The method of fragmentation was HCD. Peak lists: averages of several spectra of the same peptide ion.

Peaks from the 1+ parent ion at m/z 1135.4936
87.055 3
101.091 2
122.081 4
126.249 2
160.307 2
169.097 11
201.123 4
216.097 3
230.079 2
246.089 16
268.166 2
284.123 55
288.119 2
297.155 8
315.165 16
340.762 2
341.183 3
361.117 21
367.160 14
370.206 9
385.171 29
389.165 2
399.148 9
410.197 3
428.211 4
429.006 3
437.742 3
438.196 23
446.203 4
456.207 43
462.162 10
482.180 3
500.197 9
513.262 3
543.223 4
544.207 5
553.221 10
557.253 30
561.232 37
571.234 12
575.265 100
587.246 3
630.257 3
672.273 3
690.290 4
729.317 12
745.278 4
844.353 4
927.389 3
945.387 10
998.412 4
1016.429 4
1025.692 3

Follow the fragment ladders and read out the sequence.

Neutral mass 1134.486 Da (precursor m/z 1135.4936, 1+).

b series, N-terminal residue first, counted from a proton (1.007):
b2 201.123: +200.116 = a mass that would fit L/I + S, or T + V
b3 315.165: +114.042 = N
b4 446.203: +131.038 = M
b5 561.232: +115.029 = D
b7 729.317: +168.085 = a mass that would fit A + P
b8 844.353: +115.036 = D
b9 945.387: +101.034 = T
b10 1016.429: +71.042 = A
Subtract the last b ion from the whole peptide (MH+, less water): 101.05 = T

Putting the steps together: <gap 200.116>NMD<gap 168.085>DTAT. This is not a full sequence.

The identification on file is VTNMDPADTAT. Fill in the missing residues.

200.116 Da is VT, whose residues add up to 200.116.
168.085 Da is PA, whose residues add up to 168.090.
Whole peptide: calculated 1134.486 Da, measured 1134.486.

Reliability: 0.99
Matched peaks:
mz,ion
575.265,y6
284.123,internal DPA
456.207,internal PADTA
561.232,b5
557.253,y6-H2O
385.171,internal PADT
361.117,internal NMD
246.089,internal NM
315.165,b3
729.317,b7
169.097,internal PA
462.162,internal TNMD
945.387,b9
399.148,internal DPAD
544.207,b5-NH3
844.353,b8
998.412,b10-H2O
446.203,b4
543.223,b5-H2O
1016.429,b10
201.123,b2
690.290,y7
216.097,internal TN
87.055,Imm-N
927.389,b9-H2O
672.273,y7-H2O
288.119,internal ADT
389.165,y4-H2O